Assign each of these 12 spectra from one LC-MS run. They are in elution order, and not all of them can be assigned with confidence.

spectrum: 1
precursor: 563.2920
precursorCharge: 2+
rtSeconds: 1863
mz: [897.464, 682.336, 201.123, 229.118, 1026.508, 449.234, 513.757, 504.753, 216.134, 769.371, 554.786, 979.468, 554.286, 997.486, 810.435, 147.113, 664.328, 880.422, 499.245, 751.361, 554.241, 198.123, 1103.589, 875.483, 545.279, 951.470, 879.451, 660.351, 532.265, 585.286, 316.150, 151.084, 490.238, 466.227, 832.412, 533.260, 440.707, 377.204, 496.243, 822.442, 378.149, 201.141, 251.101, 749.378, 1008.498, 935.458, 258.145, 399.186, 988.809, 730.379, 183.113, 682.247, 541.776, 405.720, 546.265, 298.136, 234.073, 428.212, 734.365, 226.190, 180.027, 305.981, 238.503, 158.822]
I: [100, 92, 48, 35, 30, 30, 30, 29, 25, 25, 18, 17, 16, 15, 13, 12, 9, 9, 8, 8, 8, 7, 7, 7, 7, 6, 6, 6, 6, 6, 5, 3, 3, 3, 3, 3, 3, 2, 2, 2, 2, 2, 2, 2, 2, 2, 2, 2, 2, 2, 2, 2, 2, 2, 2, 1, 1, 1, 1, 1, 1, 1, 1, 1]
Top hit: VESKPSVTEK, carrying a sodium ion in place of a proton (+21.982 Da) at an undetermined site - fairly high
Identified fragments:
y1 147.113
y2 298.136
y3 399.186
y5 585.286
y6 682.336
y7 810.435
y7²⁺ 405.720
y8 897.464
y8²⁺ 449.234
y9 1026.508
y9²⁺ 513.757
b2 229.118
b3 316.150
b9 979.468
b9²⁺ 490.238
y6-H2O 664.328
y8-H2O 879.451
y9-H2O 1008.498
y9-H2O²⁺ 504.753
a2 201.123
a9 951.470
precursor-H2O²⁺ 554.286
int. SK-H2O 198.123
int. SK 216.134
precursor-H2O²⁺ iso1 554.786

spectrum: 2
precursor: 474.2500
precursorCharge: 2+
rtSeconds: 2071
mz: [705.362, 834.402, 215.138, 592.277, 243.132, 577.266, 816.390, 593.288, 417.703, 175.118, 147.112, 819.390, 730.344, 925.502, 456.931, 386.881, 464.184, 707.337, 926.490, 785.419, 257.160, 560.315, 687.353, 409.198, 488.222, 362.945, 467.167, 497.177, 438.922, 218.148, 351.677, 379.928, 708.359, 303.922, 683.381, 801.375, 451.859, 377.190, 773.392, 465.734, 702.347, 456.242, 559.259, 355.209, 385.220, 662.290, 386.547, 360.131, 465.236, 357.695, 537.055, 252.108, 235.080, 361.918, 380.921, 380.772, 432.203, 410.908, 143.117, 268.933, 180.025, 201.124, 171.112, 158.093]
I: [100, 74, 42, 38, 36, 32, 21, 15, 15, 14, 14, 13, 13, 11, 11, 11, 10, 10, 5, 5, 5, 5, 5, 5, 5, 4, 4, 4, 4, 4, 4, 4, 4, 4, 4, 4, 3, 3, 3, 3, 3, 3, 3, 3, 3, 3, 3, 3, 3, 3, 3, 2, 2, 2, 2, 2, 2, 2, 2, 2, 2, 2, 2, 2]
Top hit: unidentified

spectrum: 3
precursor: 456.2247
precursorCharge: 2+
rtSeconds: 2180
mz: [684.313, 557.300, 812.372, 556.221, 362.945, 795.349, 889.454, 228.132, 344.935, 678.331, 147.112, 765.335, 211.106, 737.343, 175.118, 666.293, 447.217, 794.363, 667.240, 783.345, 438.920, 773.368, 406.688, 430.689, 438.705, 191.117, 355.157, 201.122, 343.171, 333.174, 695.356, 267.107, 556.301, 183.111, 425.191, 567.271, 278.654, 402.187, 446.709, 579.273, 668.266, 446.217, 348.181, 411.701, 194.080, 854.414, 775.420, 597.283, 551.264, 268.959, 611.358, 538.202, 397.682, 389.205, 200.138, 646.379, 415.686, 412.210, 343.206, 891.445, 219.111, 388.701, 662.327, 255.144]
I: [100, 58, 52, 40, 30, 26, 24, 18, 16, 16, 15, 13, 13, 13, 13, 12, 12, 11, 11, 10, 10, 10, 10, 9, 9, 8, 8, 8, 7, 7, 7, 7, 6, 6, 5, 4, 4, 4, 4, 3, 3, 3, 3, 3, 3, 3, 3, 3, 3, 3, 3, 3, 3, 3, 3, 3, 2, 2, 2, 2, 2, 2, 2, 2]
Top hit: VQSLEGEK plus a sodium ion in place of a proton (+21.982 Da), site not determined - fairly high
Identified fragments:
y1 147.112
y3 333.174
y5 597.283
y6 684.313
y7 812.372
y7²⁺ 406.688
b2 228.132
b5 579.273
b7 765.335
y7-H2O 794.363
y7-NH3 795.349
y7-H2O²⁺ 397.682
b2-NH3 211.106
a2 200.138
a7 737.343
precursor-H2O²⁺ 447.217
int. SL-H2O 183.111
int. SL 201.122

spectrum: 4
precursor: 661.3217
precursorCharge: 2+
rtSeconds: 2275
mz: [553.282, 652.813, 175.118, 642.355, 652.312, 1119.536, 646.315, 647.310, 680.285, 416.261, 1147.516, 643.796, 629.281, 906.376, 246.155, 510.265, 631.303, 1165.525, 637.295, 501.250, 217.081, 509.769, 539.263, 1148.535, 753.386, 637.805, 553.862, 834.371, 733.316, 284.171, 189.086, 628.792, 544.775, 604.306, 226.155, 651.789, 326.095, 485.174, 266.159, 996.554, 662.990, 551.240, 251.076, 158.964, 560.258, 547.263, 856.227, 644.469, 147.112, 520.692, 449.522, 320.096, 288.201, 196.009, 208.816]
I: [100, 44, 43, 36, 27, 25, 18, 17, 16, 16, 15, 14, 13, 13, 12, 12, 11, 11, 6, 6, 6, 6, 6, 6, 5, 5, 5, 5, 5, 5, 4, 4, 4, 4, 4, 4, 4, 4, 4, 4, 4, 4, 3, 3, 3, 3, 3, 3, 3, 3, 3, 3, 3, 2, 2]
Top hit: unidentified

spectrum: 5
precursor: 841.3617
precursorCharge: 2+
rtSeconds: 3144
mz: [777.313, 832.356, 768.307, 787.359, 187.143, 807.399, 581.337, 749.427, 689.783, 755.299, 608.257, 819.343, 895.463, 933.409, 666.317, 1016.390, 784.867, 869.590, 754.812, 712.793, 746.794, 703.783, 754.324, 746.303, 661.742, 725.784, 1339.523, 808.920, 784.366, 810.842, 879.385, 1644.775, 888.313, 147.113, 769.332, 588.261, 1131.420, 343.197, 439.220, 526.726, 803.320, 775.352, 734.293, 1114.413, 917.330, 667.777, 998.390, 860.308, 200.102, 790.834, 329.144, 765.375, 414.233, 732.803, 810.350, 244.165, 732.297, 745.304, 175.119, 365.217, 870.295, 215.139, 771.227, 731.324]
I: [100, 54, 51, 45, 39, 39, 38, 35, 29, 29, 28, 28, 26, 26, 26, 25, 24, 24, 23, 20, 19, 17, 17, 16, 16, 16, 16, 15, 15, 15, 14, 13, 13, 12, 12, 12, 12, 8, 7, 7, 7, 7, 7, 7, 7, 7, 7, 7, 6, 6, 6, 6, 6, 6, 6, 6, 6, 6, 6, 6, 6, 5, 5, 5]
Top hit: not identified

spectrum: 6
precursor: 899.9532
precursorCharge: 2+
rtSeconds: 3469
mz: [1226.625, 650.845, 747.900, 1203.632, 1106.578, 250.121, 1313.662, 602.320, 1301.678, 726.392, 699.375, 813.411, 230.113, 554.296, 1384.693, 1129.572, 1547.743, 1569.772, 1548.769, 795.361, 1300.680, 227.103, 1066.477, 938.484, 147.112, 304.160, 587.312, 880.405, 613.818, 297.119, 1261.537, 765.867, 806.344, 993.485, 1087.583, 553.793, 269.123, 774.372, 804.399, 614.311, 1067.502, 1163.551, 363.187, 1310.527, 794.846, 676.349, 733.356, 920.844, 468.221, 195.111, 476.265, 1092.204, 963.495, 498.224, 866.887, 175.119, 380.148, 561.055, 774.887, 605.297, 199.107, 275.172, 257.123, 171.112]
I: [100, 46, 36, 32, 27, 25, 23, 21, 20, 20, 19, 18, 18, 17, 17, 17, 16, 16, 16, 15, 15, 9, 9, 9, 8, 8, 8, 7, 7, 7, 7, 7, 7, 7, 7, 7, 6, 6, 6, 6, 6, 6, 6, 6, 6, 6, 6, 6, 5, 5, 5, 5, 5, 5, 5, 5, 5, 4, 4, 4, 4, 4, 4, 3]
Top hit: SSEPPPPPPVPEPTNAGK at M+1 - high
Identified fragments:
y1 147.112
y3 275.172
y6 587.312
y8 813.411
y11 1106.578
y11²⁺ 553.793
y12 1203.632
y12²⁺ 602.320
y13 1300.680
y13²⁺ 650.845
y14²⁺ 699.375
y15²⁺ 747.900
b5 498.224
y11²⁺ iso1 554.296
y13 iso1 1301.678

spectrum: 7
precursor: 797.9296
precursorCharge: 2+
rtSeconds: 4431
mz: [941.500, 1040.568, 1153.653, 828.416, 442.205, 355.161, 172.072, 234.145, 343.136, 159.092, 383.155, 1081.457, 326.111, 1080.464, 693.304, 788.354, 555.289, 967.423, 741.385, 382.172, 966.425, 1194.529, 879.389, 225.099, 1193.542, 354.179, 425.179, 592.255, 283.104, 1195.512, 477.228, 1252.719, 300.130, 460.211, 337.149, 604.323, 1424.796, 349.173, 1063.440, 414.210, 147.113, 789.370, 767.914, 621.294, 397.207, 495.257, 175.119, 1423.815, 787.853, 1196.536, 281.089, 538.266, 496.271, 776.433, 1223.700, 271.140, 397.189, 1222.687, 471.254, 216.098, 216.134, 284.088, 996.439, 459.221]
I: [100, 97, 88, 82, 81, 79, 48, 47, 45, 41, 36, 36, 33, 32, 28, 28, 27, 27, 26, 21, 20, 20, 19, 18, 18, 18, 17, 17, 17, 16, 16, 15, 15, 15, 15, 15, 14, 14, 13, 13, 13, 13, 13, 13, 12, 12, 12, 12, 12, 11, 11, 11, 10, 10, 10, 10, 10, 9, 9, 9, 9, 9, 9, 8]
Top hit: [Carbamyl]-QGNVLVISHQAVMR - fairly high
Identified fragments:
y1 175.119
y5 604.323
y6 741.385
y7 828.416
y8 941.500
y8²⁺ 471.254
y9 1040.568
y10 1153.653
y11 1252.719
b1 172.072
b3 343.136
b4 442.205
b5 555.289
b9²⁺ 496.271
b3-NH3 326.111
b4-NH3 425.179
b5-NH3 538.266
a4 414.210
int. SH 225.099
int. GNV 271.140

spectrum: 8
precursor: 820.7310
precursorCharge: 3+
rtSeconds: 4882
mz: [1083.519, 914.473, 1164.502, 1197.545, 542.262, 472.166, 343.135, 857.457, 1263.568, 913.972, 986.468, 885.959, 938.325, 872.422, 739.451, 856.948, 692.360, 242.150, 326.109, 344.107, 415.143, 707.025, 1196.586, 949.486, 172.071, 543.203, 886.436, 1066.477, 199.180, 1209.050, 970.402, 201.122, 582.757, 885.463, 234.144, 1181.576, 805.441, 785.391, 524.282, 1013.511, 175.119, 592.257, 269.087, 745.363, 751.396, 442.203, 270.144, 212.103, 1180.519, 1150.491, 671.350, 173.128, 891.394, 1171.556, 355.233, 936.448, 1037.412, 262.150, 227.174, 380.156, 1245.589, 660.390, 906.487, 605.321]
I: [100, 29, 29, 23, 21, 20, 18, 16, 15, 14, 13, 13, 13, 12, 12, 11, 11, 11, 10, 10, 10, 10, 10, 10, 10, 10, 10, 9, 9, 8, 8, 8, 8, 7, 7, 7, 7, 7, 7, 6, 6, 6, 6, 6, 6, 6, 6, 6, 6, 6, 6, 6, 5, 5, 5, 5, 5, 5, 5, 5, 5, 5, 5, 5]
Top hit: IIDKEGDDYDVLPNSNFYVSR at M+1 - high
Identified fragments:
y1 175.119
y2 262.150
y4 524.282
y5 671.350
y6 785.391
y7 872.422
y8 986.468
y9 1083.519
y9²⁺ 542.262
b2 227.174
b10 1164.502
b10²⁺ 582.757
b11 1263.568
a2 199.180

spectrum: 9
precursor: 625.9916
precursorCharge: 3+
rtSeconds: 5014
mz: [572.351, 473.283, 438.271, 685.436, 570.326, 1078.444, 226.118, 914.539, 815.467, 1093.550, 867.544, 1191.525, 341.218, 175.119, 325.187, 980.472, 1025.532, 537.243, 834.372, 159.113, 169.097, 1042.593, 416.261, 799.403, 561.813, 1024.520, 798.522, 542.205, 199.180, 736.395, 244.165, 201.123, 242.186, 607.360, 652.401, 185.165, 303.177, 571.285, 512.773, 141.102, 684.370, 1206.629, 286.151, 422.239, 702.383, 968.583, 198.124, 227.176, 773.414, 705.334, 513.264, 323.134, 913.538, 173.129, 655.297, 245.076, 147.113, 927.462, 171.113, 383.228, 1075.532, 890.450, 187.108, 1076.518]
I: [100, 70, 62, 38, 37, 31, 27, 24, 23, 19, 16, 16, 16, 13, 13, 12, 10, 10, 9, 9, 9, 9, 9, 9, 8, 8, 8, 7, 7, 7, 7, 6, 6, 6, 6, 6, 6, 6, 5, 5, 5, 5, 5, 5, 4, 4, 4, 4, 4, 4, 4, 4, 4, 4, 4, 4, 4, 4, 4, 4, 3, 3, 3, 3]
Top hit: KLS[Phospho]QPAEEDLIVGLQR - fairly high
Identified fragments:
y1 175.119
y2 303.177
y3 416.261
y4 473.283
y5 572.351
y6 685.436
y7 798.522
y8 913.538
y9 1042.593
b2 242.186
b4 537.243
b6 705.334
b7 834.372
b9 1078.444
b10 1191.525
y2-NH3 286.151
b6-H3PO4 607.360
b7-H3PO4 736.395
b9-H3PO4 980.472
b10-H3PO4 1093.550
b11-H3PO4 1206.629
int. PA-CO 141.102
int. PA 169.097
int. GL 171.113
int. QP-CO 198.124
int. LI-CO 199.180
int. QP 226.118
int. LI 227.176
int. ED 245.076
int. PAEED 542.205
int. PAEEDL 655.297

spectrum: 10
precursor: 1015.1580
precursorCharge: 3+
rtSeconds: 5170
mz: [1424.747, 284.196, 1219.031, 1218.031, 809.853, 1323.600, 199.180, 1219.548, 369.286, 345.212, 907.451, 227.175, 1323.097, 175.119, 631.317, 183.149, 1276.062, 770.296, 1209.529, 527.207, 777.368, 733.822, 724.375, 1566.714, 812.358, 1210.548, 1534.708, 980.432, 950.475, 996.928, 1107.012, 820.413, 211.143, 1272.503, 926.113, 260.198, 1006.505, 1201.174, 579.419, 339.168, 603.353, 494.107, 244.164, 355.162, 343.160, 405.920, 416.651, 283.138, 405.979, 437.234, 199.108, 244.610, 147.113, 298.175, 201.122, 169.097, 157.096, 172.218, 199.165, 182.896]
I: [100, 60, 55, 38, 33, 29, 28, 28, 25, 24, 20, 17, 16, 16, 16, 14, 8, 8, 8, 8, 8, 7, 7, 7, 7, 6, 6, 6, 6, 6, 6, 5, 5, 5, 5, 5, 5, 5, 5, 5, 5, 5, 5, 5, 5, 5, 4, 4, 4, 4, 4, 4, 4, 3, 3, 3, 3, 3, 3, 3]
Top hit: LLGLPLPEQGDQDGSQEEEVSSMEKPTK at M+2 - fairly high
Identified fragments:
y1 147.113
y3 345.212
y7 820.413
y8 907.451
y22²⁺ 1218.031
y24²⁺ 1323.097
b2 227.175
b3 284.196
a2 199.180
int. PEQ 355.162
int. PEQGD 527.207
y24²⁺ iso1 1323.600

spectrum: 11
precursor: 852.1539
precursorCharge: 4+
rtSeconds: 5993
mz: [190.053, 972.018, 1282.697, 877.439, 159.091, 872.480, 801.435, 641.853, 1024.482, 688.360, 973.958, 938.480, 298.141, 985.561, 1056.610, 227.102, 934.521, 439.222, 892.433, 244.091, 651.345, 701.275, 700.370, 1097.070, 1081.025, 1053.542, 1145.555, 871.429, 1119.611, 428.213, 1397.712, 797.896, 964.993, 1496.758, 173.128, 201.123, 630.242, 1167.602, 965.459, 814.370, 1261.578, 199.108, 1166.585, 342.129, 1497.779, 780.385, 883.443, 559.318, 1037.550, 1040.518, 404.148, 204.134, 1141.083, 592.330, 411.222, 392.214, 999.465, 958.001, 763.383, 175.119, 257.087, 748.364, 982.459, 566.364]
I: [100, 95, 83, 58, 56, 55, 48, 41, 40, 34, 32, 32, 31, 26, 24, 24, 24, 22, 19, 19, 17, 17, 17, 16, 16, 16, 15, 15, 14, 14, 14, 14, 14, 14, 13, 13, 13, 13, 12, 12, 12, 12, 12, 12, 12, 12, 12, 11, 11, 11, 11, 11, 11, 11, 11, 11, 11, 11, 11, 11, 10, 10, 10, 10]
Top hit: ALNEIDAGVCEELTYEEIRDTYPEEYALR at M+1 - fairly high
Identified fragments:
y1 175.119
y5 651.345
y6 780.385
y7 877.439
y7²⁺ 439.222
y12²⁺ 763.383
y14²⁺ 892.433
y15²⁺ 973.958
y16²⁺ 1024.482
y17²⁺ 1081.025
y18²⁺ 1145.555
y20²⁺ 1261.578
b4 428.213
b9 883.443
int. DAG 244.091

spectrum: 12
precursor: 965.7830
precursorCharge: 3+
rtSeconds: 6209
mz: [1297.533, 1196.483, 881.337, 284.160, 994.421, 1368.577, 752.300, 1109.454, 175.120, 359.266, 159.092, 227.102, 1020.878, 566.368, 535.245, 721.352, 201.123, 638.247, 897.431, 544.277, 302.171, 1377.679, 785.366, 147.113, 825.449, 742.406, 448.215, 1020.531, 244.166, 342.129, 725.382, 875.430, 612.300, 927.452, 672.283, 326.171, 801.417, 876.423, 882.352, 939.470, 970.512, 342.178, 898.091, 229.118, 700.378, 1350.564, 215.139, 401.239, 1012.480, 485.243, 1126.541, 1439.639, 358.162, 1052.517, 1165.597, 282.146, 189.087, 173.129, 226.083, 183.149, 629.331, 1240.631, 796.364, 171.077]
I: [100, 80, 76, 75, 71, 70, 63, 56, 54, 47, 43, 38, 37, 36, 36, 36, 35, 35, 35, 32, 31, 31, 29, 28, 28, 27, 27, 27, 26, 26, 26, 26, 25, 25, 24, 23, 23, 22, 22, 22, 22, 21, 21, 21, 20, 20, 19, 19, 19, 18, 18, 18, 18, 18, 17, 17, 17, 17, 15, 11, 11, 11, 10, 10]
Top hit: STLVNNIIDLEENAATSDLENCSGTDR at M+1 - high
Identified fragments:
y1 175.120
y4 448.215
y5 535.245
y6 638.247
y7 752.300
y8 881.337
y9 994.421
y10 1109.454
y11 1196.483
y12 1297.533
y13 1368.577
b2 189.087
b3 302.171
b4 401.239
b6 629.331
b7 742.406
b9 970.512
y13-H2O 1350.564
b2-H2O 171.077
b3-H2O 284.160
b6-NH3 612.300
b7-NH3 725.382
int. ID-CO 201.123
int. TL 215.139
int. ID 229.118
int. NNI 342.178
int. DLE 358.162

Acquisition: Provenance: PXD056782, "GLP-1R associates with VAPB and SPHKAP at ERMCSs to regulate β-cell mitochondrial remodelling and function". The sample originates from Rattus norvegicus. The study asks how the activated GLP-1 receptor in pancreatic beta cells links to mitochondrial remodelling. Anti-FLAG co-immunoprecipitates from rat INS-1 832/3 cells stably expressing SNAP/FLAG-tagged human GLP-1R were analysed by label-free LC-MS/MS to define receptor interactors under vehicle versus brief agonist stimulation. Anti-FLAG bead pull-down of SNAP/FLAG-hGLP-1R from INS-1 832/3 lysates; on-bead trypsin digestion in 1 M urea, C18 desalting; nano-LC on 75 cm C18 column, 90 min gradient; Q Exactive positive-mode DDA top-12 HCD. Cleavage enzyme: trypsin. The fragmentation method was HCD, and the measurements were made on Q Exactive.